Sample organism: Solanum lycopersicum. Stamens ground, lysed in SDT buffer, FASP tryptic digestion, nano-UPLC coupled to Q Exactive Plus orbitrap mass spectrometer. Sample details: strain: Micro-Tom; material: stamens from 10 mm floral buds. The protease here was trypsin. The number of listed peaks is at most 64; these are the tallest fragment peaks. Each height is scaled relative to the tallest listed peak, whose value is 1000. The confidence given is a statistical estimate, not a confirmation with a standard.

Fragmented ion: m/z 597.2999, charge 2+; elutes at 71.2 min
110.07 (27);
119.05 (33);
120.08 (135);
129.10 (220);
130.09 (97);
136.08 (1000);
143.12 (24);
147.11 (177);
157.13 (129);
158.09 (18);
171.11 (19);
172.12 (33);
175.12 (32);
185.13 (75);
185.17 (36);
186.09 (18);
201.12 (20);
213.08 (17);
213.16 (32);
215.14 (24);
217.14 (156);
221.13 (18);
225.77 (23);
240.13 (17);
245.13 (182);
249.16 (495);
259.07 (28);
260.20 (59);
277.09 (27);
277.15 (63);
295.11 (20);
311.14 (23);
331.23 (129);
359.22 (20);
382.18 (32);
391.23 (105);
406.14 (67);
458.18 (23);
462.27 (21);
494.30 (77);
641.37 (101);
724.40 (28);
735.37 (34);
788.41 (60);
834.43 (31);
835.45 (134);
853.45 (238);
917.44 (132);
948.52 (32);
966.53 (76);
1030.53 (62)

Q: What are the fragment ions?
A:
120.08  imm(F)
129.10  y(1)-H2O
130.09  y(1)-NH3
136.08  imm(Y)
147.11  y(1)
157.13  int(AL-CO)
185.13  int(AL)
249.16  a(2)
259.07  int(EM(ox)-H2O)
260.20  y(2)
277.09  int(EM(ox))
277.15  b(2)
295.11  int(M(ox)F)
311.14  int(FY)
331.23  y(3)
382.18  int(FYA)
458.18  int(M(ox)FY)
494.30  y(4)
641.37  y(5)
724.40  y(6)-CH4SO
788.41  y(6)
853.45  y(7)-CH4SO
917.44  y(7)
966.53  y(8)-CH4SO
1030.53  y(8)

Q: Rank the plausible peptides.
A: YLEM(ox)FYALK (high)